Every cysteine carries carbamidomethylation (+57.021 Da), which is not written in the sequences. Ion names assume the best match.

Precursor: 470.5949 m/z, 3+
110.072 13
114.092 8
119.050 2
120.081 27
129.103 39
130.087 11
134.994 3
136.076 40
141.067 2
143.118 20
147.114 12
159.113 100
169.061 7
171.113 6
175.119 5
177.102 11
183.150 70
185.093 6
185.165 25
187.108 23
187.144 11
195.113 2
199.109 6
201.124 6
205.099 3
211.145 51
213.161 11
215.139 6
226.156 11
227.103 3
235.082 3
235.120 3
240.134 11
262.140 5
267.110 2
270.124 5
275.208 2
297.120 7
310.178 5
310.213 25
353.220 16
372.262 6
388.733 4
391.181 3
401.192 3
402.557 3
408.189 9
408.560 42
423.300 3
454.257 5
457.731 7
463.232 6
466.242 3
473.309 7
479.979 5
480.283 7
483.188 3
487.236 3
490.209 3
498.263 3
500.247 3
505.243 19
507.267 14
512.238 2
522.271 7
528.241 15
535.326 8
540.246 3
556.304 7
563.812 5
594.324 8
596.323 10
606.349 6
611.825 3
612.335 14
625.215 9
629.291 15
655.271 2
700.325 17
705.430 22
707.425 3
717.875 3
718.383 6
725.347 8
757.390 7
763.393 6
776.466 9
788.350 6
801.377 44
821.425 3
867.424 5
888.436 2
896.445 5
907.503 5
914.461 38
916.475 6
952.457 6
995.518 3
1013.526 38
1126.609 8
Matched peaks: 147.114: y1, 262.140: y2, 391.181: y3, 528.241: y4, 629.291: y5, 700.325: y6, 801.377: y7, 401.192: y7^2, 914.461: y8, 457.731: y8^2, 1013.526: y9, 507.267: y9^2, 1126.609: y10, 563.812: y10^2, 612.335: y11^2, 408.560: y11^3, 187.108: b2, 129.103: y1-H2O, 130.087: y1-NH3, 896.445: y8-H2O, 995.518: y9-H2O, 498.263: y9-H2O^2, 159.113: a2, 310.213: internal VPI, 423.300: internal PIVL, 110.072: immonium H
Peptide call: SVPIVLTATHEDK (prob. 99%)
Modified residues: none
Calculated monoisotopic mass: 1408.7562 Da
Error: +4.7 ppm
Bonds covered: 11 of 12
Protein match: Bifunctional 3'-phosphoadenosine 5'-phosphosulfate synthase 1 (PAPSS1, O43252)
Stretches of unproven order: S1-V2

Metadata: The sample originates from Homo sapiens. Ions fragmented via HCD.